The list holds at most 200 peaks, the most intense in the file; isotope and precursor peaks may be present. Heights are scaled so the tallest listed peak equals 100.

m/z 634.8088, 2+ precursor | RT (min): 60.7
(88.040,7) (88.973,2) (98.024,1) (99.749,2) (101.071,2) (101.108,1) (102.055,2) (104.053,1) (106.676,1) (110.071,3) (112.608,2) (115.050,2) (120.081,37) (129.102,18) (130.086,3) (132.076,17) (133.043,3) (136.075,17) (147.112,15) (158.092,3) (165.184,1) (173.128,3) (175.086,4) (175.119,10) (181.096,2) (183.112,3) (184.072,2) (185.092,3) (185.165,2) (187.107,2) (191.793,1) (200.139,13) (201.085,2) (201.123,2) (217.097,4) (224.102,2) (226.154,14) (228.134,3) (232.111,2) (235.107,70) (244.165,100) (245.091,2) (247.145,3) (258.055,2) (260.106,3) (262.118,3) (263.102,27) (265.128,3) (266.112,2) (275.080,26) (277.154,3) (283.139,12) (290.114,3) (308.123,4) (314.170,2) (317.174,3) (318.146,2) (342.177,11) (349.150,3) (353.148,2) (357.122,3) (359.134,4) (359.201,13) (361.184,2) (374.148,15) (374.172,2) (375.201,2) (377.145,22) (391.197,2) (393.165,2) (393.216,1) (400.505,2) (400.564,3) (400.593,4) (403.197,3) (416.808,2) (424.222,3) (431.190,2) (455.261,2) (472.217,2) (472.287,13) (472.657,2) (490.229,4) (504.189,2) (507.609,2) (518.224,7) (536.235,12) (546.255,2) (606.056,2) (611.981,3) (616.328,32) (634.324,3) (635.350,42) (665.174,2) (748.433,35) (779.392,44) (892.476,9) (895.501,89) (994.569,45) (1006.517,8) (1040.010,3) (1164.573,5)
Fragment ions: 147.11 y1 +K | 244.17 y2 +P | 616.33 y6 | 779.39 y7 +Y | 892.48 y8 +L | 1006.52 y9 +N | 263.10 b2 +DF | 377.15 b3 +N | 490.23 b4 +L | 129.10 y1-H2O | 130.09 y1-NH3 | 226.15 y2-H2O | 245.09 b2-H2O | 359.13 b3-H2O | 472.22 b4-H2O | 88.04 a1 | 235.11 a2 | 349.15 a3 | 173.13 SI-CO internal | 183.11 SI-H2O internal | 200.14 NL-CO internal | 201.12 SI internal | 228.13 NL internal | 262.12 FN internal | 277.15 LY internal | 290.11 YGS-H2O internal | 308.12 YGS internal | 375.20 FNL internal | 391.20 NLY internal | 101.11 imm(K) | 120.08 imm(F) | 136.08 imm(Y)
Suggested sequence: DFNLYGSIDPK - very high
Modified residues: none
Backbone bonds with an ion: 6 of 10
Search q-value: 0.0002
Measured neutral mass: 1267.603 Da
Further peaks fit a co-eluting peptide: NC[+57.0215]VFLYLPSR/2 at m/z 634.83, with 175.12 y1 | 275.08 b2 | 359.20 y3 | 374.15 b3 | 472.29 y4 | 635.35 y5 | 748.43 y6 | 895.50 y7 | 994.57 y8

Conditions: Sampled organism(s): Schistosoma mansoni. Sample conditions: material: esophageal fragment of adult worm; time: adult, 45 days after mouse infection. Digestion enzyme: trypsin. MS/MS acquired on Q Exactive HF.